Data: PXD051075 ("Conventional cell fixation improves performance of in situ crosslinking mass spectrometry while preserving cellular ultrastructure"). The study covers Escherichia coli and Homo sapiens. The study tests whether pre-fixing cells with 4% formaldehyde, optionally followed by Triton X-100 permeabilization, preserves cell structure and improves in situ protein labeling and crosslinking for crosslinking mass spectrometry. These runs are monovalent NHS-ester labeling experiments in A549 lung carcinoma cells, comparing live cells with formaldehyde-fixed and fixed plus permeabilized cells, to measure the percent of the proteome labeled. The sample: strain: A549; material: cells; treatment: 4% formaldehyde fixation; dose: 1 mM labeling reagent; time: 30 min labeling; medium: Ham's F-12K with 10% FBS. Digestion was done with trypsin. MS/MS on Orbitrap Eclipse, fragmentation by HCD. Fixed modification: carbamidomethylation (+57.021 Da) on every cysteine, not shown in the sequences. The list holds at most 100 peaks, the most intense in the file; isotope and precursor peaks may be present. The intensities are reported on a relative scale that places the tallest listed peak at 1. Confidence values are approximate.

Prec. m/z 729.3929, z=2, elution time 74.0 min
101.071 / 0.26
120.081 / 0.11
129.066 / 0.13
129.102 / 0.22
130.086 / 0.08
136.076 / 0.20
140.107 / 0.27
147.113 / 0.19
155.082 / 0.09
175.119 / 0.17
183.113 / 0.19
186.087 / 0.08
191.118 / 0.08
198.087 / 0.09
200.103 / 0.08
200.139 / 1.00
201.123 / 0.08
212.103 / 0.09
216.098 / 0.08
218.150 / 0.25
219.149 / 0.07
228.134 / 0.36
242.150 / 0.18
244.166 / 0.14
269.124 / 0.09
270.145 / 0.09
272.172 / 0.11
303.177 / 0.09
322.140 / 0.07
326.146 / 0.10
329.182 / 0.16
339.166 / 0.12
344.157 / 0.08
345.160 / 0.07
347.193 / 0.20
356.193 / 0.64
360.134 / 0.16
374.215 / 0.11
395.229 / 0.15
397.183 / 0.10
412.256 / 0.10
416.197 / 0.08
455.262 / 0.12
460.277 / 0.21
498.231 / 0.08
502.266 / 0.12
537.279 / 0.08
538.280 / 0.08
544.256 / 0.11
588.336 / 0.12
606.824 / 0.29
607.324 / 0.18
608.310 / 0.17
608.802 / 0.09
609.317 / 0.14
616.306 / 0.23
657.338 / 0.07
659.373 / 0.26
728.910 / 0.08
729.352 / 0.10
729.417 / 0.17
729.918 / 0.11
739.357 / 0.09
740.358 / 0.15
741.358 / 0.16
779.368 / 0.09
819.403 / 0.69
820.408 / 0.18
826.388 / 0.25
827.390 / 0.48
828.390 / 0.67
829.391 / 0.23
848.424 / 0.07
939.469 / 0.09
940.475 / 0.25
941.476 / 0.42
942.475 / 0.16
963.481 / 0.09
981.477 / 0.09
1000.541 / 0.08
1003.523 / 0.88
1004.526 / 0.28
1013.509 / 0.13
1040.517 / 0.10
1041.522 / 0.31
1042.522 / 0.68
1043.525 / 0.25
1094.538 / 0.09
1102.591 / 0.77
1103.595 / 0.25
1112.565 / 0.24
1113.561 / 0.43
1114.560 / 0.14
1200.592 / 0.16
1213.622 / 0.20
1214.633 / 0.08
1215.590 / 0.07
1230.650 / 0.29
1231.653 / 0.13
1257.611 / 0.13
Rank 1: NLQVK[+56.0262]CAQIEAK, probable, 90%
Calculated monoisotopic mass: 1456.7708 Da; Error: +0.3 ppm; Bonds covered: 10 of 11; From protein: Nucleosome assembly protein 1-like 1 (NAP1L1, P55209); Protein's organism: Homo sapiens; Precursor neutral mass: 1456.771 Da; Residues the ladder does not order: N1-L2
Peak annotations: [(147.113, "y1"), (218.150, "y2"), (347.193, "y3"), (460.277, "y4"), (588.336, "y5"), (659.373, "y6"), (819.403, "y7"), (1003.523, "y8"), (502.266, "y8²⁺"), (1102.591, "y9"), (1230.650, "y10"), (228.134, "b2"), (356.193, "b3"), (455.262, "b4"), (129.102, "y1-H2O"), (130.086, "y1-NH3"), (201.123, "y2-NH3"), (329.182, "y3-H2O"), (1213.622, "y10-NH3"), (606.824, "y10-H2O²⁺"), (339.166, "b3-NH3"), (981.477, "b8-NH3"), (200.139, "a2"), (200.103, "AQ internal"), (242.150, "LQ internal"), (345.160, "K[+56.0262]C internal"), (360.134, "CAQ internal"), (412.256, "QVK[+56.0262] internal"), (416.197, "K[+56.0262]CA internal"), (544.256, "K[+56.0262]CAQ internal"), (101.071, "imm Q"), (607.324, "y10-H2O²⁺ iso1"), (820.408, "y7 iso1"), (1004.526, "y8 iso1"), (1103.595, "y9 iso1"), (1214.633, "y10-NH3 iso1"), (1231.653, "y10 iso1")]